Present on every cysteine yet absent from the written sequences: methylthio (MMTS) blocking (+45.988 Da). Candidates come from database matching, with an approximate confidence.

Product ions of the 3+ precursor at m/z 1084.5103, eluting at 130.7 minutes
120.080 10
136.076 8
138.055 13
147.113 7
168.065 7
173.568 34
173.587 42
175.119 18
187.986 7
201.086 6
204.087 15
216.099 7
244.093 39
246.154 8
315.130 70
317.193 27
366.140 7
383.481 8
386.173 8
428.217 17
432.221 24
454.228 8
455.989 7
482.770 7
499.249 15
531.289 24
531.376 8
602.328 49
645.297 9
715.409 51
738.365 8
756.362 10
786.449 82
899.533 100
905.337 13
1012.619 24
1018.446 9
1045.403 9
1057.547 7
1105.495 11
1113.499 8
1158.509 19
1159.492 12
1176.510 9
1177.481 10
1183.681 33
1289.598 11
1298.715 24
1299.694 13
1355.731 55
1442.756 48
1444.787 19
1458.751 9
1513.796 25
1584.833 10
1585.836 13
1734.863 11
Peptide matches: {"DQALAEQCLSALTQCAASGDGNILALAVDAAR": 0.99}
Mods: only the fixed ones; Monoisotopic mass: 3250.5091 Da; Bond coverage: 25 of 31; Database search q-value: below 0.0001; Observed mass: 3250.509 Da; Stretches of unproven order: D1-Q2, E6-Q7, S10-A11, T13-C15, G21-N22
Fragment annotation: 175.119 = y1, 246.154 = y2, 317.193 = y3, 432.221 = y4, 531.289 = y5, 602.328 = y6, 715.409 = y7, 786.449 = y8, 899.533 = y9, 1012.619 = y10, 1183.681 = y12, 1298.715 = y13, 1355.731 = y14, 1442.756 = y15, 1513.796 = y16, 1584.833 = y17, 244.093 = b2, 315.130 = b3, 428.217 = b4, 499.249 = b5, 756.362 = b7, 905.337 = b8, 1018.446 = b9, 1176.510 = b11, 1289.598 = b12, 1158.509 = b11-H2O, 1159.492 = b11-NH3, 216.099 = a2, 201.086 = internal AE, 1585.836 = y17 13C

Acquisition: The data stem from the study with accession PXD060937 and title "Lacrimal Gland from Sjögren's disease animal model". The material is from Mus musculus. The sample: material: lacrimal gland; strain: BALB/c; health: healthy control; time: 38 weeks of age; extract: urea lysate, S-Trap tryptic digest. The sample was digested using trypsin. Instrument used: Orbitrap Fusion ETD. Fragmentation used: HCD.